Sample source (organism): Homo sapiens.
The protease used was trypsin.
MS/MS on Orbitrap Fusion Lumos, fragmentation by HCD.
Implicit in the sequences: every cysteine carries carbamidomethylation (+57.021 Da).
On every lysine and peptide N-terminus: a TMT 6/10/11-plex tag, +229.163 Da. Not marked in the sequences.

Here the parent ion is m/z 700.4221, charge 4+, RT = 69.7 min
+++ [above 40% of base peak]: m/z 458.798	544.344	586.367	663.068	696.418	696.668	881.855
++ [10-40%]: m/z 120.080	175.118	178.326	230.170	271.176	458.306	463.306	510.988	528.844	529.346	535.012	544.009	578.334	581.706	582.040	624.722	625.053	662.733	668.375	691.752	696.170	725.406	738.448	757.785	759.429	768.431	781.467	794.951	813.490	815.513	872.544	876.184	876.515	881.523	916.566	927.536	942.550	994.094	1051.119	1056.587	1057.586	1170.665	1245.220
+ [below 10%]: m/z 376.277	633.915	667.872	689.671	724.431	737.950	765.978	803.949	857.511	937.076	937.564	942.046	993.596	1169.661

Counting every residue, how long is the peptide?
The peptide is 20 residues long.

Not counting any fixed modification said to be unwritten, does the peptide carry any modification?
No, nothing to report.

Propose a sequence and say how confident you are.
TKLDGEKAVLENNLGAAVLR
Match probability: 99%

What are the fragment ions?
y1 at 175.118, cleaved tag at 230.170, y2-NH3 at 271.176, y4 at 458.306, b4 2+ at 458.798, b8 3+ at 510.988, y5 at 529.346, b9 3+ at 544.009, b9 3+ iso1 at 544.344, b10 3+ at 581.706, b10 3+ iso1 at 582.040, y6 at 586.367, b11 3+ at 624.722, b12 3+ at 662.733, precursor-NH3 4+ at 696.170, b14 3+ at 738.448, b8 2+ at 765.978, y8 at 813.490, b9 2+ at 815.513, y9 at 927.536, y16 2+ at 942.046, b12 2+ at 993.596, b12 2+ iso1 at 994.094, y10 at 1056.587, y10 iso1 at 1057.586, y11 at 1169.661, y11 iso1 at 1170.665

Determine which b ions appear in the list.
b4, b8, b9, b10, b11, b12 and b14.

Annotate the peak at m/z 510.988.
The peak at m/z 510.988 is assigned to b8 3+, which represents the first 8 residues (TKLDGEKA), charge 3+.

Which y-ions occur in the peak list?
y1, y4, y5, y6, y8, y9, y10, y11 and y16.

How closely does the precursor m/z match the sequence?
The computed m/z is 700.4231; the error is therefore -1.5 ppm.